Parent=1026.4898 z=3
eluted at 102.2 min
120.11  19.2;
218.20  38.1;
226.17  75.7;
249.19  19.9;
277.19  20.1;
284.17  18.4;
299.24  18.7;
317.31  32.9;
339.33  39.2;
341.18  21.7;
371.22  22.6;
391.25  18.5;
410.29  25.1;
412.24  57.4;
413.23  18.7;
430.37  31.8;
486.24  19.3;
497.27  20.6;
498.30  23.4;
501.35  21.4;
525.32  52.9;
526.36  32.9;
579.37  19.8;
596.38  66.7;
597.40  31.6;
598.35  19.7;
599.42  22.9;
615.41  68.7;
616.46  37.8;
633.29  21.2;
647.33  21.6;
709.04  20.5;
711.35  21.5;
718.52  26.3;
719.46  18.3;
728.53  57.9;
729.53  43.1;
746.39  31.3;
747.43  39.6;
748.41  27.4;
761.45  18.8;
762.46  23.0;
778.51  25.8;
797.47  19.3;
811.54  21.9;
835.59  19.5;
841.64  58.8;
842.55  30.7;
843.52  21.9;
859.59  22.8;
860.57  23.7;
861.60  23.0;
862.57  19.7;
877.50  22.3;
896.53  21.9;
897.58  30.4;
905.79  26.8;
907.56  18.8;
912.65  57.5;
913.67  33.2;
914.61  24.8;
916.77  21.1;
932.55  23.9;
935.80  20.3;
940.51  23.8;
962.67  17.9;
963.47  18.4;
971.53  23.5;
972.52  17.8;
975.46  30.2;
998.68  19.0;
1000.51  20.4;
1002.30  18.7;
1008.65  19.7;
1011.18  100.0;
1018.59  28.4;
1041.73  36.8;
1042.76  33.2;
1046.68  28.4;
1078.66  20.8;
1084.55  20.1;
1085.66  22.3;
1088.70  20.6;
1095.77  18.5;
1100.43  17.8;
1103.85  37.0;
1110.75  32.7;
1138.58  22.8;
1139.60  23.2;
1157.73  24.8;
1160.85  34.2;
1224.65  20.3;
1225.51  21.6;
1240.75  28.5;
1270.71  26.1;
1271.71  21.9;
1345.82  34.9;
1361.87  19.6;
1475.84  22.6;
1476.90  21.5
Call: ADPQIAGGDM(+15.99)QGIANFDDGM(+15.99)EALINALVAK
Chance of being right: 99%
Elemental formula: C130H209N35O47S2
Calculated monoisotopic mass: 3076.4482 Da
Mass error: -0.2 ppm
Share of listed intensity explained: 33%
Bonds covered: 17 of 29
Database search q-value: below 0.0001
Protein: Protoporphyrinogen oxidase (TGME49_272490, S8G9Y6)
Position in protein: 504-533
Ions assigned: 120.11 Imm-F; 218.20 y2; 284.17 b3; 317.31 y3; 412.24 b4; 413.23 b4+i; 430.37 y4; 501.35 y5; 525.32 b5; 579.37 b6-NH3 or b12^2; 596.38 b6; 597.40 b6+i; 615.41 y6; 728.53 y7; 797.47 a9; 841.64 y8; 842.55 y8+i; 859.59 b17^2; 912.65 y9; 913.67 y9+i; 1041.73 y10; 1100.43 b11; 1139.60 b12-H2O; 1270.71 b13; 1271.71 b13+i; 1475.84 y14; 1476.90 y14+i

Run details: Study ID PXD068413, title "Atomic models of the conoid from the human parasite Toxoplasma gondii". The sample was obtained from Toxoplasma gondii. Digestion: trypsin. Run on Orbitrap Eclipse. MS2 resolution: low (0.5 m/z tolerance).